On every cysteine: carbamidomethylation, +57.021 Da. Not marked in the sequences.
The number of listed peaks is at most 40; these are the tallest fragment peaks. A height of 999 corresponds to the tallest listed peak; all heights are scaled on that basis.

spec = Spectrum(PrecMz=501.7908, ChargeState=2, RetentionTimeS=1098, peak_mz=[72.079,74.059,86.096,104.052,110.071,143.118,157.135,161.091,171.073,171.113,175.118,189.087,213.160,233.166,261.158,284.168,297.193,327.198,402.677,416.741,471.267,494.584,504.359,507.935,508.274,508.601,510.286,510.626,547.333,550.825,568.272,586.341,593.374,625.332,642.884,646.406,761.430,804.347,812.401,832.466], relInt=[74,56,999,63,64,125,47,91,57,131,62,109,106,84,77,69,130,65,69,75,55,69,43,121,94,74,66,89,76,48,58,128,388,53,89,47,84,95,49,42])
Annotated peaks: 175.118: y1, 547.333: y4, 646.406: y5, 761.430: y6, 832.466: y7, 416.741: y7++, 171.113: b2, 143.118: a2, 213.160: internal VI, 72.079: imm. V, 86.096: imm. L/I, 104.052: imm. M
Suggested sequence: GLADVIMKR (prob. 80%); alternatively something unlisted (prob. 20%)
Measured neutral mass: 1001.567 Da

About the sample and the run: Cleaved with trypsin. Fragmented by CID.